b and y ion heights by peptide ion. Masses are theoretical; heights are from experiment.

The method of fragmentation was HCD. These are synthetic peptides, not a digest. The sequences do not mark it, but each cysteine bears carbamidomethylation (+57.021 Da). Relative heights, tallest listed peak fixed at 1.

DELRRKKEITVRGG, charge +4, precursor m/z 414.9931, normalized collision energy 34
133.061 [0.020] [y2],
194.619 [0.010] [y4^2],
245.077 [0.030] [b2],
245.143 [0.060] [y5^2],
289.162 [0.230] [y3],
309.523 [0.020] [b7^3],
335.685 [0.010] [b5^2],
352.537 [0.130] [b8^3],
381.903 [0.040] [y10^3],
388.230 [0.810] [y4],
390.231 [0.170] [b9^3],
399.733 [0.040] [b6^2],
423.914 [0.050] [b10^3],
463.780 [0.160] [b7^2],
471.632 [0.060] [y12^3],
489.278 [1.000] [y5],
508.970 [0.030] [b12^3],
514.646 [0.030] [y13^3],
528.301 [0.330] [b8^2],
584.844 [0.070] [b9^2],
602.362 [0.100] [y6],
635.367 [0.020] [b10^2]

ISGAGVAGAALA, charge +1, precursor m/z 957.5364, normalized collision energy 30
203.139 [0.136] [y2],
258.145 [0.205] [b3],
329.182 [0.250] [b4],
386.203 [0.398] [b5],
473.272 [0.182] [y6],
485.272 [0.739] [b6],
556.309 [0.534] [b7],
613.330 [0.398] [b8],
684.367 [0.784] [b9],
755.405 [1.000] [b10],
868.489 [0.261] [b11]

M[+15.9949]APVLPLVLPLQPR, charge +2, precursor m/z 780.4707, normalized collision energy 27
219.080 [0.090] [b2],
272.172 [0.030] [y2],
316.133 [0.020] [b3],
415.201 [0.200] [b4],
516.832 [0.070] [y9^2],
528.285 [0.250] [b5],
573.374 [0.070] [y10^2],
610.367 [0.140] [y5],
671.434 [0.190] [y12^2],
723.451 [0.090] [y6],
822.520 [0.050] [y7],
837.490 [0.020] [b8],
935.604 [0.020] [y8],
950.574 [0.030] [b9],
1032.656 [1.000] [y9],
1145.740 [0.110] [y10],
1244.809 [0.020] [y11],
1341.862 [0.120] [y12]

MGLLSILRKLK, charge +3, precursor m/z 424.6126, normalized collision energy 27
147.113 [0.030] [y1],
189.069 [0.070] [b2],
260.197 [0.020] [y2],
302.153 [0.030] [b3],
429.300 [0.080] [y7^2],
485.842 [0.200] [y8^2],
542.384 [0.150] [y9^2],
544.393 [0.020] [y4],
570.895 [1.000] [y10^2],
657.477 [0.040] [y5],
770.561 [0.020] [y6],
857.593 [0.080] [y7],
970.677 [0.030] [y8]

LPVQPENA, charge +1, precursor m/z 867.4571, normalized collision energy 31
204.098 [0.170] [y2],
211.144 [0.240] [b2],
310.213 [0.200] [b3],
333.140 [0.060] [y3],
430.193 [1.000] [y4],
438.271 [0.690] [b4],
558.252 [0.140] [y5],
664.366 [0.060] [b6],
754.373 [0.120] [y7]

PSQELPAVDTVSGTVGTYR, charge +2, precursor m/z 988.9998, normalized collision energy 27
175.119 [0.010] [y1],
313.151 [0.070] [b3],
442.193 [0.270] [b4],
496.251 [0.050] [y4],
555.277 [0.320] [b5],
711.865 [0.020] [y14^2],
723.367 [0.040] [b7],
753.389 [0.020] [y7],
768.407 [0.020] [y15^2],
822.436 [0.050] [b8],
840.421 [0.080] [y8],
1040.537 [0.050] [y10],
1155.564 [0.140] [y11],
1254.632 [0.070] [y12],
1422.722 [1.000] [y14],
1535.806 [0.090] [y15]

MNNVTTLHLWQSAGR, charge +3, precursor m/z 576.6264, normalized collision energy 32
175.119 [0.057] [y1],
232.140 [0.071] [y2],
246.091 [0.414] [b2],
303.178 [0.057] [y3],
360.134 [0.257] [b3],
390.210 [0.229] [y4],
409.219 [0.029] [y7^2],
456.224 [0.029] [b8^2],
459.202 [0.043] [b4],
477.749 [0.443] [y8^2],
518.268 [0.257] [y5],
534.291 [0.143] [y9^2],
584.815 [0.200] [y10^2],
635.339 [1.000] [y11^2],
684.873 [0.357] [y12^2],
704.347 [0.700] [y6],
741.894 [0.471] [y13^2],
798.916 [0.300] [y14^2],
817.432 [0.557] [y7],
954.490 [0.486] [y8],
1067.574 [0.143] [y9],
1168.622 [0.100] [y10],
1269.670 [0.114] [y11]

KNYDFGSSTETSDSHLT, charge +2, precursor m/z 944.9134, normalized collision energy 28
233.150 [0.040] [y2],
243.145 [0.130] [b2],
370.208 [0.190] [y3],
406.208 [0.150] [b3],
457.241 [0.240] [y4],
521.235 [0.380] [b4],
572.267 [0.070] [y5],
611.265 [0.010] [y12^2],
615.767 [0.020] [b11^2],
659.299 [0.110] [y6],
668.304 [0.190] [b5],
716.797 [0.030] [b13^2],
725.325 [0.070] [b6],
742.313 [0.030] [y14^2],
760.347 [0.180] [y7],
812.357 [0.100] [b7],
828.842 [1.000] [b15^2],
880.866 [0.020] [y16^2],
885.384 [0.700] [b16^2],
889.390 [0.080] [y8],
899.389 [0.050] [b8],
990.437 [0.080] [y9],
1000.437 [0.050] [b9],
1077.469 [0.100] [y10],
1129.480 [0.100] [b10],
1164.501 [0.080] [y11],
1221.523 [0.240] [y12],
1230.527 [0.040] [b11],
1317.559 [0.030] [b12],
1368.591 [0.130] [y13],
1432.586 [0.060] [b13],
1483.618 [0.030] [y14],
1519.618 [0.050] [b14]